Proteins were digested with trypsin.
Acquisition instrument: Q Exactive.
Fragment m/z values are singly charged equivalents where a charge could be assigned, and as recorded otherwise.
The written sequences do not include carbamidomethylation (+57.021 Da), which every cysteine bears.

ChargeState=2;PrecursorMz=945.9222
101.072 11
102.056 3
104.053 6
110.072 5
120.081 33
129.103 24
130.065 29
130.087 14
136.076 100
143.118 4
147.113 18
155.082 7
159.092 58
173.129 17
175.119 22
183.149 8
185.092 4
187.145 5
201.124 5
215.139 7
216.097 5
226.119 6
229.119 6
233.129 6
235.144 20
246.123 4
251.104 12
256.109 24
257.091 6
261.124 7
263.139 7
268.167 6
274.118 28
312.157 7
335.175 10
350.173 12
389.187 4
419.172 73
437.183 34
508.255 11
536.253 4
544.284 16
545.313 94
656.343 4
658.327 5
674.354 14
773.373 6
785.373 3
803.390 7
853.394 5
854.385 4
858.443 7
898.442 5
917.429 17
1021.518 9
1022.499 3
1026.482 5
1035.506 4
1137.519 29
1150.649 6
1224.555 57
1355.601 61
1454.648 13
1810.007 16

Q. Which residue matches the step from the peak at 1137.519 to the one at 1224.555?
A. Peak-to-peak difference 87.036; matches serine (S), residue mass 87.032.

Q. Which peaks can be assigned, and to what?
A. 147.113 = y1 +K | 335.175 = y3 +GM | 545.313 = y5 +PL | 674.354 = y6 +E | 803.390 = y7 +E | 917.429 = y8 +N | 1137.519 = y10 +GY | 1224.555 = y11 +S | 1355.601 = y12 +M | 1454.648 = y13 +V | 274.118 = b2 +WS | 437.183 = b3 +Y | 536.253 = b4 +V | 129.103 = y1-H2O | 130.087 = y1-NH3 | 261.124 = y2-NH3 | 656.343 = y6-H2O | 785.373 = y7-H2O | 256.109 = b2-H2O | 419.172 = b3-H2O | 246.123 = a2 | 508.255 = a4 | 235.144 = internal YV-CO | 251.104 = internal SY | 263.139 = internal YV | 268.167 = internal PLG | 350.173 = internal SYV | 102.056 = imm. E | 104.053 = imm. M | 136.076 = imm. Y | 159.092 = imm. W

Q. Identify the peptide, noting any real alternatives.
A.
#1 WSYVMSGYNEEPLGMK (confidence 99%)

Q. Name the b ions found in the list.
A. b2, b3 and b4.